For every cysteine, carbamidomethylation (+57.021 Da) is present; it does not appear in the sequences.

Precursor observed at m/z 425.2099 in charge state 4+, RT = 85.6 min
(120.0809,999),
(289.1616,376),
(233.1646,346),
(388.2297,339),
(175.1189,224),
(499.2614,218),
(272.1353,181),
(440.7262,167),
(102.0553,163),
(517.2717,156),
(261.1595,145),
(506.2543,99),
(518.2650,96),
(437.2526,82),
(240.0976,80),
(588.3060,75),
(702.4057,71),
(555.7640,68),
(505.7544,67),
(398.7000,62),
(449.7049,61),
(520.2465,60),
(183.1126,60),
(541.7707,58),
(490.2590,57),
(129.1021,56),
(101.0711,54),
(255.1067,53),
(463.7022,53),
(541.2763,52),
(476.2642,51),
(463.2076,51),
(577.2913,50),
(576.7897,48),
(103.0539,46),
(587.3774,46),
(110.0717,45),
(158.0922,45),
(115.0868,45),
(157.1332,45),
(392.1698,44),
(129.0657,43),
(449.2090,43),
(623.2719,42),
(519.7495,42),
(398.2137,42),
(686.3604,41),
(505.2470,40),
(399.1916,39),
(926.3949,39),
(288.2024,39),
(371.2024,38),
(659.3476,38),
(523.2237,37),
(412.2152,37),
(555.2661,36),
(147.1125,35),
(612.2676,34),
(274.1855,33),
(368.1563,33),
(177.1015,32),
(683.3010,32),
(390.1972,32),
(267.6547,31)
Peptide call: FLEQQNAALAAEVNR, carrying an aluminium ion in place of three protons (+23.958 Da) at an undetermined site
P(correct): 0.90
Species: Mus musculus
Ions assigned: 101.0711: imm. Q, 102.0553: imm. E, 120.0809: imm. F, 158.0922: y(1)-NH3, 175.1189: y(1), 233.1646: a(2), 261.1595: b(2), 272.1353: y(2)-NH3, 289.1616: y(2), 371.2024: y(3)-NH3, 388.2297: y(3), 398.7000: y(7) 2+, 518.2650: b(4), 523.2237: y(4)-H2O, 612.2676: y(5), 683.3010: y(6)

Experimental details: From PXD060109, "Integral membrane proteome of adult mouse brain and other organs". The sample originates from Mus musculus. The sample: genotype: wild type; material: bladder; extract: integral membrane fraction (carbonate-extracted); time: adult. Proteolytic enzyme: trypsin.